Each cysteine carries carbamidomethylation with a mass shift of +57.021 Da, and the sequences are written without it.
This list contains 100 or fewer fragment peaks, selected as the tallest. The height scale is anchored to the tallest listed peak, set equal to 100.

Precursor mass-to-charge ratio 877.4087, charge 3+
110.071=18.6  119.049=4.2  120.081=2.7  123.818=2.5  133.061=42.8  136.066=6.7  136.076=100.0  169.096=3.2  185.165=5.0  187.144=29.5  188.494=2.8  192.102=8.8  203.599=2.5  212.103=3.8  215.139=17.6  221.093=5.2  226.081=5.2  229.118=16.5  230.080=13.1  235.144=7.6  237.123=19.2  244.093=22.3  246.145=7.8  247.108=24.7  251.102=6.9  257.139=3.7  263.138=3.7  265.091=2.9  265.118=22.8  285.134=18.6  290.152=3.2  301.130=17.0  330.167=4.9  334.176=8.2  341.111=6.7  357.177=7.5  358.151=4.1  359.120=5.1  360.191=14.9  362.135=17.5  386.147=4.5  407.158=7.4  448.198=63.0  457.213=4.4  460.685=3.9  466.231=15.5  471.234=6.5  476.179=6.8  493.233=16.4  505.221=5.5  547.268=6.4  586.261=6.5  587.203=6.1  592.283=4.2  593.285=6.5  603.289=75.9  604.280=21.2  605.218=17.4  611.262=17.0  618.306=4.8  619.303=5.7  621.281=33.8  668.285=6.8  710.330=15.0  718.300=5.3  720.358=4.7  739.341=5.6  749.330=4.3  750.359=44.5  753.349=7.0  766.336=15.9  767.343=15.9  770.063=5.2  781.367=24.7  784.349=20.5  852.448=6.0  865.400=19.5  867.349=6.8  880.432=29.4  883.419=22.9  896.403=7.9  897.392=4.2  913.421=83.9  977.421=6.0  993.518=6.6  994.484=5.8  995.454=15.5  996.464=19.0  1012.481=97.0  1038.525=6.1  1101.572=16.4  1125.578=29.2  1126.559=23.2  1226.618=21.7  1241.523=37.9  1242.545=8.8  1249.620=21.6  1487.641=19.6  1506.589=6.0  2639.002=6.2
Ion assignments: [(133.061, "y1"), (246.145, "y2"), (466.231, "y4"), (603.289, "y5"), (750.359, "y6"), (913.421, "y7"), (457.213, "y7++"), (1125.578, "y9"), (1226.618, "y10"), (265.118, "b2"), (493.233, "b4"), (621.281, "b5"), (784.349, "b6"), (883.419, "b7"), (1241.523, "b10"), (229.118, "y2-NH3"), (586.261, "y5-NH3"), (896.403, "y7-NH3"), (996.464, "y16-H2O++"), (247.108, "b2-H2O"), (360.191, "b3-H2O"), (766.336, "b6-H2O"), (865.400, "b7-H2O"), (1487.641, "b12-H2O"), (237.123, "a2"), (187.144, "internal-TL-CO"), (215.139, "internal-TL"), (221.093, "internal-YG"), (235.144, "internal-YV-CO"), (244.093, "internal-DQ"), (257.139, "internal-FH-CO"), (263.138, "internal-YV"), (285.134, "internal-FH"), (301.130, "internal-HY"), (330.167, "internal-TLD"), (334.176, "internal-YGL"), (341.111, "internal-END-H2O"), (357.177, "internal-LDQ"), (358.151, "internal-HYG"), (359.120, "internal-END"), (407.158, "internal-DQY"), (448.198, "internal-YFH"), (471.234, "internal-HYGL"), (505.221, "internal-FHYG"), (547.268, "internal-VYFH"), (611.262, "internal-YFHY"), (110.071, "imm(H)"), (120.081, "imm(F)"), (136.076, "imm(Y)")]
Peptide matches: {"YTLDQYVENDYTIVYFHYGLN": "very high, 99%"}
PTMs: none | Matched intensity: 66% | Backbone bonds with an ion: 14 of 20 | Source protein: Rho GTPase-activating protein 8 (ARHGAP8, P85298) | Location: 60-80 | Organism: Homo sapiens | Observed mass: 2629.204 Da

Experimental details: Sample species: Homo sapiens. Fragmentation technique: HCD.